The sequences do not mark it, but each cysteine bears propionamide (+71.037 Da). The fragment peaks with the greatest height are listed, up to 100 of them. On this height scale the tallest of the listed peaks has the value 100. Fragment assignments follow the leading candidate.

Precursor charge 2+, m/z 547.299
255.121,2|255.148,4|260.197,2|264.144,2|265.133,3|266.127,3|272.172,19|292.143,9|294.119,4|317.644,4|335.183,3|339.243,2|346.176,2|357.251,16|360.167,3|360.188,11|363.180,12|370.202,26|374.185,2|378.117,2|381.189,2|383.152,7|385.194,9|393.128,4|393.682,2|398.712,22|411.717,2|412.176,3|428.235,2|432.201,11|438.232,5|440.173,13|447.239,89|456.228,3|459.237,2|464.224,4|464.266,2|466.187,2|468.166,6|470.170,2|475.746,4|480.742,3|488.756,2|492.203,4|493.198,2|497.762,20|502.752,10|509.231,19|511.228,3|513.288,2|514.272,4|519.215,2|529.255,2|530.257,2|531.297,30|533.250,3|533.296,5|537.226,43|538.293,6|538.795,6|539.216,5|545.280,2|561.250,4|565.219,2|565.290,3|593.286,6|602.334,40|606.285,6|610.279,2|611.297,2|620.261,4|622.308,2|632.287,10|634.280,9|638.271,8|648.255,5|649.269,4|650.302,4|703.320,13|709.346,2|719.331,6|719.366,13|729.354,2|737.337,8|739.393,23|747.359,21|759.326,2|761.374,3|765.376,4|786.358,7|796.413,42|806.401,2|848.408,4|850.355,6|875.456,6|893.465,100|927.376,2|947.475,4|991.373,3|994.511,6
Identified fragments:
y2+ 260.197
y3+ 357.251
y4+ 531.297
y5+ 602.334
y6+ 739.393
y6++ 370.202
y7+ 796.413
y7++ 398.712
y8+ 893.465
y8++ 447.239
y9+ 994.511
y9++ 497.762
b7+ 737.337
b9+ 947.475
y4-H2O+ 513.288
y4-NH3+ 514.272
y9-H2O++ 488.756
b6-H2O+ 545.280
b7-H2O+ 719.331
b7-H2O++ 360.167
a7+ 709.346
prec-H2O++ 538.293
internal GHA 266.127
internal PGH 292.143
internal PGHA 363.180
internal HAC 383.152
internal CPI 385.194
internal GHAC 440.173
internal ACPI 456.228
internal PGHAC 537.226
internal PGHACP 634.280
prec-H2O++ 13C 538.795
Putative peptide: VTPGHACPIK
Assignment confidence: 99%
Modified residues: only the fixed ones; Calculated monoisotopic mass: 1092.5750 Da; Matched intensity: 64%; Source protein: Fructose-bisphosphate aldolase C (ALDOC, P09972); Residues: 234-243; Species: Homo sapiens; Neutral mass: 1092.583 Da; Cleavage: one end was not made by the enzyme; Order not fixed by the main ion series: none

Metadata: In terms of species, the sample is from Homo sapiens. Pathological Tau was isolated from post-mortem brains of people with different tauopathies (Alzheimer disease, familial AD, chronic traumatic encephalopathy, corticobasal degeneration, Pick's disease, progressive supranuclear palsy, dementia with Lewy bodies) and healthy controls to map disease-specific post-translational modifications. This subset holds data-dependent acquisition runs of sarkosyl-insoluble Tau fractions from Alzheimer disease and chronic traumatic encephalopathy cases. The protein sample was treated with trypsin for digestion. The data come from timsTOF Pro.